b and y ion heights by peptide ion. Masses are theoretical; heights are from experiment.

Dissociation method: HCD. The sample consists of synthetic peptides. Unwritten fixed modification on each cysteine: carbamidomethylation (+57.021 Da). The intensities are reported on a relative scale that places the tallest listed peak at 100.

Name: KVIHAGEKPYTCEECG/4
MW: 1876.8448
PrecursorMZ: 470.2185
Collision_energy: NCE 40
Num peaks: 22
228.171 10 b2
236.070 100 y2
239.660 32 b4^2+
275.179 10 b5^2+
303.690 5 b6^2+
341.255 26 b3
368.211 10 b7^2+
408.896 26 b11^3+
432.259 9 b8^2+
462.240 8 b12^3+
478.314 57 b4
480.785 5 b9^2+
505.254 5 b13^3+
549.351 28 b5
562.317 11 b10^2+
606.372 6 b6
612.840 22 b11^2+
692.856 13 b12^2+
735.415 42 b7
757.377 11 b13^2+
863.510 25 b8
1123.626 4 b10

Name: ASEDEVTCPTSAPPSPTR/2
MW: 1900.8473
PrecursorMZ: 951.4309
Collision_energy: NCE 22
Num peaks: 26
175.119 1 y1
373.219 7 y3
403.146 3 b4
532.189 7 b5
557.304 3 y5
631.257 14 b6
654.357 100 y6
725.394 11 y7
732.305 9 b7
750.362 1 y14^2+
807.875 1 y15^2+
812.426 7 y8
872.396 2 y16^2+
892.335 22 b8
913.474 2 y9
1010.527 63 y10
1090.436 4 b10
1170.557 28 y11
1177.468 4 b11
1248.505 33 b12
1271.605 41 y12
1370.673 10 y13
1499.716 3 y14
1529.642 4 b15
1614.743 2 y15
1727.743 1 b17

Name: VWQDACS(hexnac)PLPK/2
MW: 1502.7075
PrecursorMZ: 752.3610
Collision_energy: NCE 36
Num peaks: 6
147.113 5 y1
244.166 100 y2
286.155 43 b2
414.214 5 b3
454.302 65 y4
600.278 8 b5

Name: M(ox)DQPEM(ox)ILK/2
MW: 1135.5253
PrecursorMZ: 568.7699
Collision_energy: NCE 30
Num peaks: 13
147.113 18 y1
260.197 11 y2
263.070 24 b2
373.281 4 y3
373.709 6 y6^2+
391.128 37 b3
520.316 6 y4
649.359 5 y5
746.412 100 y6
764.259 2 b6
874.470 10 y7
877.343 3 b7
989.497 9 y8

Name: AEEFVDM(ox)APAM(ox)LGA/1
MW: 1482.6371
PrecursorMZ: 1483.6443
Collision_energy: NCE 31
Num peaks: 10
201.087 6 b2
330.130 12 b3
477.198 11 b4
478.233 4 y5
575.286 100 y6
576.266 8 b5
646.323 10 y7
691.293 12 b6
838.329 8 b7
909.366 15 b8

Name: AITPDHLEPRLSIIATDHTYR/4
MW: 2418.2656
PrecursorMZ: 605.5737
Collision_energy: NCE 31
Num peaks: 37
175.119 13 y1
185.128 100 b2
286.176 29 b3
288.648 26 y4^2+
338.182 6 y2
346.162 7 y5^2+
396.685 10 y6^2+
432.204 8 y7^2+
439.230 19 y3
488.746 5 y8^2+
514.951 84 y13^3+
545.288 1 y9^2+
557.965 3 y14^3+
576.289 28 y4
595.660 8 y15^3+
622.343 1 b11^2+
641.346 47 y16^3+
679.689 16 y17^3+
691.316 8 y5
712.039 80 y18^3+
722.401 7 b13^2+
723.397 4 y12^2+
745.722 66 y19^3+
748.399 2 b7
771.923 23 y13^2+
778.943 2 b14^2+
783.417 1 y20^3+
792.363 9 y6
814.462 1 b15^2+
836.444 11 y14^2+
863.401 9 y7
877.441 5 b8
892.986 15 y15^2+
922.499 2 b17^2+
961.516 8 y16^2+
976.485 3 y8
1019.029 5 y17^2+

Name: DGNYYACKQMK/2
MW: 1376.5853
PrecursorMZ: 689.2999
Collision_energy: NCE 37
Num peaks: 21
147.113 26 y1
173.056 42 b2
278.153 21 y2
287.099 100 b3
347.672 1 y5^2+
383.191 5 y6^2+
406.212 22 y3
450.162 18 b4
464.723 11 y7^2+
534.307 24 y4
546.254 8 y8^2+
613.225 2 b5
616.247 1 b10^2+
631.786 2 y10^2+
684.262 2 b6
694.337 33 y5
765.375 63 y6
928.438 42 y7
972.388 1 b8
1091.501 9 y8
1100.447 3 b9